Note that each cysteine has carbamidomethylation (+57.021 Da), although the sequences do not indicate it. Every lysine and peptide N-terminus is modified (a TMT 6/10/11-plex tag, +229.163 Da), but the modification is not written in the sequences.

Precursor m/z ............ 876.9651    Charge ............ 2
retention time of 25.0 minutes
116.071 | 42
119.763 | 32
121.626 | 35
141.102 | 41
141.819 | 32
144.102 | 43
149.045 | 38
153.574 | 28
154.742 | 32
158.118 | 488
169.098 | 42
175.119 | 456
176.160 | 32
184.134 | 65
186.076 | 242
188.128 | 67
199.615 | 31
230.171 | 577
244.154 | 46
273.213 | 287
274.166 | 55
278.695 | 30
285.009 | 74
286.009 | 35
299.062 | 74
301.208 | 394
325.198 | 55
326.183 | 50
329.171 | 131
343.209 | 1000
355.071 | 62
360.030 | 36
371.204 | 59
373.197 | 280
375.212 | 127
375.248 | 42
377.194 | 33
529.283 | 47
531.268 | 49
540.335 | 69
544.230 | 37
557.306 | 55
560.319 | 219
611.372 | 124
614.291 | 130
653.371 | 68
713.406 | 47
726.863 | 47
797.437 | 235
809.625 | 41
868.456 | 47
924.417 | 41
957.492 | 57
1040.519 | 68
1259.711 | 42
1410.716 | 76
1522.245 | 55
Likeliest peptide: APAAAADAGDVRDPAR
Posterior probability: 0.99
Modified residues: only the fixed ones
Molecular formula: C70[13C]4H122N23[15N]O25
Backbone bonds with an ion: 7 of 15
Protein match: Uncharacterized protein C1orf198 homolog (Q8C3W1)
Neutral mass: 1751.916 Da
Order not fixed by the main ion series: P2-A4, A6-D7, A8-D10, V11-D13, P14-A15
Peak identities:
116.071 | 42 unknown
119.763 | 32 unknown
121.626 | 35 unknown
141.102 | 41 PA-CO internal
141.819 | 32 unknown
144.102 | 43 unknown
149.045 | 38 unknown
153.574 | 28 unknown
154.742 | 32 unknown
158.118 | 488 unknown
169.098 | 42 PA internal
175.119 | 456 y1
176.160 | 32 unknown
184.134 | 65 unknown
186.076 | 242 unknown
188.128 | 67 unknown
199.615 | 31 unknown
230.171 | 577 tag ion
244.154 | 46 unknown
273.213 | 287 a1
274.166 | 55 unknown
278.695 | 30 unknown
285.009 | 74 unknown
286.009 | 35 unknown
299.062 | 74 unknown
301.208 | 394 b1
325.198 | 55 y3-H2O
326.183 | 50 y3-NH3
329.171 | 131 unknown
343.209 | 1000 y3
355.071 | 62 unknown
360.030 | 36 unknown
371.204 | 59 DVR internal
373.197 | 280 unknown
375.212 | 127 unknown
375.248 | 42 unknown
377.194 | 33 unknown
529.283 | 47 unknown
531.268 | 49 unknown
540.335 | 69 b4
544.230 | 37 unknown
557.306 | 55 unknown
560.319 | 219 unknown
611.372 | 124 b5
614.291 | 130 unknown
653.371 | 68 unknown
713.406 | 47 y6
726.863 | 47 y15++
797.437 | 235 b7
809.625 | 41 unknown
868.456 | 47 unknown
924.417 | 41 unknown
957.492 | 57 unknown
1040.519 | 68 b10
1259.711 | 42 unknown
1410.716 | 76 b13
1522.245 | 55 unknown

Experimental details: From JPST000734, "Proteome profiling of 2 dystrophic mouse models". This sample is of Mus musculus origin. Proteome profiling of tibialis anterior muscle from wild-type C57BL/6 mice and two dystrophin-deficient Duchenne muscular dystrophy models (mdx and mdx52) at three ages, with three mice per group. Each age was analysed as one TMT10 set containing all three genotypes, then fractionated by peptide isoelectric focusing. The sample: strain: C57BL/6 background; material: tibialis anterior muscle; health: mixed: healthy and Duchenne muscular dystrophy models; time: 16 weeks of age; multiplexed genotypes: wild type, mdx, mdx52 (3 mice each); fraction: IEF fraction 36. Digest: trypsin. Fragmentation: HCD; instrument: Q Exactive.